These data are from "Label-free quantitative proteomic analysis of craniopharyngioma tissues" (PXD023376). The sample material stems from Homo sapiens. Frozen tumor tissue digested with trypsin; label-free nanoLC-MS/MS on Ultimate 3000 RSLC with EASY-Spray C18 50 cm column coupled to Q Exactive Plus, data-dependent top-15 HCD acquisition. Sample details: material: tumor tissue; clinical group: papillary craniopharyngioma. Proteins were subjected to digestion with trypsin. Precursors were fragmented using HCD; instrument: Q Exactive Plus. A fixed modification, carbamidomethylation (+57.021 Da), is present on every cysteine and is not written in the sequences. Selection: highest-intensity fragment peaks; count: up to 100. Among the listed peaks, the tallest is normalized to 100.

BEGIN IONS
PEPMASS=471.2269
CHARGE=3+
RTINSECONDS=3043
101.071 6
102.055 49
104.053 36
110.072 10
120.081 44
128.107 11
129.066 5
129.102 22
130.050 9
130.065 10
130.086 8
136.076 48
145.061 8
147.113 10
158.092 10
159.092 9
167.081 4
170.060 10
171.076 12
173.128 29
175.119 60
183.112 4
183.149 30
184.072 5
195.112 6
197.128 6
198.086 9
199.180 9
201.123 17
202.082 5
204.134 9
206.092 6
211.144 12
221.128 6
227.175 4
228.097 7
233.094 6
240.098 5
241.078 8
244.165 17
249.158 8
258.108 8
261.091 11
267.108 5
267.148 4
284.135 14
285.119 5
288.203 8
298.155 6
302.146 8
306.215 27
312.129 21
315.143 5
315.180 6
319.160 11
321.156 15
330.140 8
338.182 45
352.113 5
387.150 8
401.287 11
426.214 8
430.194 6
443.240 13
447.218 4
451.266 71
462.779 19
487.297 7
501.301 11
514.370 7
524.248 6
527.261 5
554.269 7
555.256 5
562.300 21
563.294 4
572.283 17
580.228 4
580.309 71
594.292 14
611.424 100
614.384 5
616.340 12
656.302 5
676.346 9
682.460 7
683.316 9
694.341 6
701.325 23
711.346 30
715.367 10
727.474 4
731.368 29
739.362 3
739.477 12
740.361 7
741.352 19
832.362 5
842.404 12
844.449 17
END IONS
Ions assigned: imm Q 101.071; imm E 102.055; imm M 104.053; imm Y 136.076; b2 2+ 158.092; imm W 159.092; y1 175.119; b2-NH3 298.155; b2 315.180; y2-NH3 321.156; y2 338.182; internal QEE 387.150; b3-NH3 426.214; b3 443.240; y3 451.266; b4-H2O 554.269; b4-NH3 555.256; y4-H2O 562.300; b4 572.283; y4 580.309; b5-H2O 683.316; b5 701.325; y5 711.346; b6 832.362
Interpretation: KWQEEMELYR
Conf.: near certain
Also possible: none in contention
Mods: none; Error: -0.9 ppm; Matched intensity: 40%; From protein: Apolipoprotein A-I (APOA1, P02647); Residues: 131-140; Protein's organism: Homo sapiens
Apparently also in the isolation window: GGSGAPILLR/2 at m/z 470.78, with b3 202.082; y2 288.203; b5 330.140; y3 401.287; y4 514.370; y5 611.424; y6 682.460; y7 739.477